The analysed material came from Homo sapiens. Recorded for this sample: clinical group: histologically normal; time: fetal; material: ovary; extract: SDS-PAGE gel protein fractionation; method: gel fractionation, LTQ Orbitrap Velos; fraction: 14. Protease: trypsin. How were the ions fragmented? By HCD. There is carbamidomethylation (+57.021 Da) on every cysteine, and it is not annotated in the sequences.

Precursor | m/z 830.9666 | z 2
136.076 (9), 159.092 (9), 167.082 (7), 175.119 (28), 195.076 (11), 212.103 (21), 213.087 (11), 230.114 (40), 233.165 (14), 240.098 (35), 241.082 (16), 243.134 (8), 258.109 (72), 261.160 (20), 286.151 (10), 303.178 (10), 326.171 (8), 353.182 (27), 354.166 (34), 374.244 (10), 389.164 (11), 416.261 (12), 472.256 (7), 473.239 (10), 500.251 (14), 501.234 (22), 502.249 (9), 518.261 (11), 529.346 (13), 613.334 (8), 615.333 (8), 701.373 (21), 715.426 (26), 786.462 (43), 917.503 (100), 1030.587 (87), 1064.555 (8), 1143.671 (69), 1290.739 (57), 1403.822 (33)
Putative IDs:
1) QELFLIMAWLLQR (confidence 0.99)
Precursor error: +0.9 ppm
Bond coverage: 11 of 12
Precursor neutral mass: 1659.919 Da
Order not shown by the fragments: Q1-E2
Peaks accounted for: 159.09 = immonium W, 175.12 = y1, 230.11 = a2, 233.17 = internal LF-CO, 240.10 = b2-H2O, 241.08 = b2-NH3, 243.13 = internal EL, 258.11 = b2, 261.16 = internal LF, 286.15 = y2-NH3, 303.18 = y2, 353.18 = b3-H2O, 354.17 = b3-NH3, 374.24 = internal LFL, 389.16 = internal MAW, 416.26 = y3, 500.25 = b4-H2O, 501.23 = b4-NH3, 502.25 = internal IMAW, 518.26 = b4, 529.35 = y4, 613.33 = b5-H2O, 715.43 = y5, 786.46 = y6, 917.50 = y7, 1030.59 = y8, 1143.67 = y9, 1290.74 = y10, 1403.82 = y11